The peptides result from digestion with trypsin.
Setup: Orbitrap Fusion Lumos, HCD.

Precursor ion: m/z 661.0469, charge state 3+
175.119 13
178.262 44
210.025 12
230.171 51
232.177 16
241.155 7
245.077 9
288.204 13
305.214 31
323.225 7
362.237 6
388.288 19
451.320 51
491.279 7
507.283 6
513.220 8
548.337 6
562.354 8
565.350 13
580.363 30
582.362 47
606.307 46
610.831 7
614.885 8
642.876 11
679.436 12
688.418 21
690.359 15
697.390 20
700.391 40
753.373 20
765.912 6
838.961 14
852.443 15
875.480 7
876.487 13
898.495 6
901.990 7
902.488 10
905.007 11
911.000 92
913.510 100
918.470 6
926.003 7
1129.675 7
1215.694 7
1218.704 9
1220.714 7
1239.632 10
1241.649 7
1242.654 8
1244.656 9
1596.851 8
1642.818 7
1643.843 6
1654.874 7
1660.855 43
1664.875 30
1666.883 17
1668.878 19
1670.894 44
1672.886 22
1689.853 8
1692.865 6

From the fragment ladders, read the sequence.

In neutral form, the 3+ precursor at m/z 661.0469 has a mass of 1980.119 Da.

y ladder, read from the C-terminal end, beginning with water plus a proton (19.018):
y1 451.320: +432.302 = K(+304.21)
y2 582.362: +131.042 = M
y3 697.390: +115.028 = a mass that would fit D
Gap from the last y ion to MH+: 1283.74 = a stretch that the mass alone does not identify

Take a proton (1.007) as the start and read the b series from the N-terminus:
b1 362.237: +361.230 = G with the terminal +304.21
b2 491.279: +129.042 = E
b3 606.307: +115.028 = D
b4 753.373: +147.066 = F
b5 852.443: +99.070 = V

b 852.443 plus y 697.390 differs from the neutral mass plus two protons by 432.30 = K(+304.21)

These steps get as far as (tmtpro)-GEDFVK(tmtpro)[115.028]MK(tmtpro), leaving the gaps open.

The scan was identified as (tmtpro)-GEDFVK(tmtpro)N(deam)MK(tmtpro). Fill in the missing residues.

Gap 115.028 -> N(deam) (115.027)
Calculated mass 1980.117 Da; observed 1980.119 Da.

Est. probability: 99%
Identified fragments: 451.320 is y1 | 582.362 is y2 | 697.390 is y3 | 565.350 is y4^2+ | 614.885 is y5^2+ | 688.418 is y6^2+ | 362.237 is b1 | 491.279 is b2 | 606.307 is b3 | 753.373 is b4 | 852.443 is b5 | 642.876 is b6^2+ | 700.391 is b7^2+ | 765.912 is b8^2+ | 305.214 is cleaved tag